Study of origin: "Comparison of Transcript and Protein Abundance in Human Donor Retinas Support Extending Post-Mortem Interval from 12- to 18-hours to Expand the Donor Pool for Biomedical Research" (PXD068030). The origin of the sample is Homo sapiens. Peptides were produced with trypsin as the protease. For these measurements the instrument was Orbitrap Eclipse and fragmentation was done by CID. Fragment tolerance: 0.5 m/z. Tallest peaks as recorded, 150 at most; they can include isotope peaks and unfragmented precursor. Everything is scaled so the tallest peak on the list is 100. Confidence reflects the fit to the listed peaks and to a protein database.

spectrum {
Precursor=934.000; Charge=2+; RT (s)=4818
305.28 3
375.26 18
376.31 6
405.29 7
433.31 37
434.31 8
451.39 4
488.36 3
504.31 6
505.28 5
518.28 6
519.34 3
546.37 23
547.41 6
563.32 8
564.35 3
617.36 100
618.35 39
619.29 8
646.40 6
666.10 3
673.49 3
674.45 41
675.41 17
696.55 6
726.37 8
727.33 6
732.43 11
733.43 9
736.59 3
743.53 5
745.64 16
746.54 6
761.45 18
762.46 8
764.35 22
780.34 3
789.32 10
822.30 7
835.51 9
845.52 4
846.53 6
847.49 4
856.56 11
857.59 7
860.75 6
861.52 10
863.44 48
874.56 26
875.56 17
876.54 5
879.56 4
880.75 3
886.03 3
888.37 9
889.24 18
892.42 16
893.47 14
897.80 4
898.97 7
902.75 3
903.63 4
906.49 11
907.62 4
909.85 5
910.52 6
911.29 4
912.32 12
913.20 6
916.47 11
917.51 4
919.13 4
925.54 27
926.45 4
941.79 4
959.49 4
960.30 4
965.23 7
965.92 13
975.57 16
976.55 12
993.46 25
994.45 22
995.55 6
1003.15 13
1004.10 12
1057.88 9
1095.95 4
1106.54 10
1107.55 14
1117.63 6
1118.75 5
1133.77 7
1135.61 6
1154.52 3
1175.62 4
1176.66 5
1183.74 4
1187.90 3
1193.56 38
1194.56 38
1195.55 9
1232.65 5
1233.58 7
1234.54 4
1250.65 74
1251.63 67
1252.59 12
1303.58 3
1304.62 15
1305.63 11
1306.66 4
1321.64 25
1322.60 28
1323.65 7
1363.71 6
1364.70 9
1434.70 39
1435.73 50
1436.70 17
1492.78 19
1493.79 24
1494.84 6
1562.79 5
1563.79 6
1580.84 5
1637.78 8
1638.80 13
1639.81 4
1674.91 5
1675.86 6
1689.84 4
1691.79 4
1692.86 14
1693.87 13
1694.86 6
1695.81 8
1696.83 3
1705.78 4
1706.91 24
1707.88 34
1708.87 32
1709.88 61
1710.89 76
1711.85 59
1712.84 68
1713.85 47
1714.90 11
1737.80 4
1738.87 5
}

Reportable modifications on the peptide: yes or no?
Yes, modified as follows: a TMTpro tag on the N-terminus and carbamidomethylation on C7.

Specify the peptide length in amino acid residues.
Residue count: 13.

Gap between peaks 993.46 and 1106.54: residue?
The observed gap, 113.08, agrees with the residue mass of leucine or isoleucine (L/I), 113.08.

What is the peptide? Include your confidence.
  (tmtpro)-QLQSLTC(cam)DLESLR [near certain, 99%]

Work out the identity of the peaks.
375.26 [y3+]; 504.31 [y4+]; 617.36 [y5+]; 732.43 [y6+]; 892.42 [y7+]; 993.46 [y8+]; 1106.54 [y9+]; 1193.56 [y10+]; 1321.64 [y11+]; 1434.70 [y12+]; 433.31 [b1+]; 546.37 [b2+]; 674.45 [b3+]; 761.45 [b4+]; 874.56 [b5+]; 975.57 [b6+]; 1135.61 [b7+]; 1250.65 [b8+]; 1363.71 [b9+]; 1492.78 [b10+]; 1692.86 [b12+]; 1175.62 [y10-H2O+]; 1303.58 [y11-H2O+]; 1304.62 [y11-NH3+]; 743.53 [b4-H2O+]; 856.56 [b5-H2O+]; 1117.63 [b7-H2O+]; 1232.65 [b8-H2O+]; 1233.58 [b8-NH3+]; 1562.79 [b11-NH3+]; 1674.91 [b12-H2O+]; 1675.86 [b12-NH3+]; 405.29 [a1+]; 518.28 [a2+]; 646.40 [a3+]; 846.53 [a5+]; 376.31 [y3+ isotope]; 434.31 [b1+ isotope]; 547.41 [b2+ isotope]; 618.35 [y5+ isotope]; 675.41 [b3+ isotope]; 762.46 [b4+ isotope]; 875.56 [b5+ isotope]; 976.55 [b6+ isotope]; 1118.75 [b7-H2O+ isotope]; 1234.54 [b8-NH3+ isotope]; 1251.63 [b8+ isotope]; 1305.63 [y11-NH3+ isotope]; 1563.79 [b11-NH3+ isotope]; 1693.87 [b12+ isotope]

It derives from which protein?
Glial fibrillary acidic protein (GFAP, P14136), residues 288 to 300.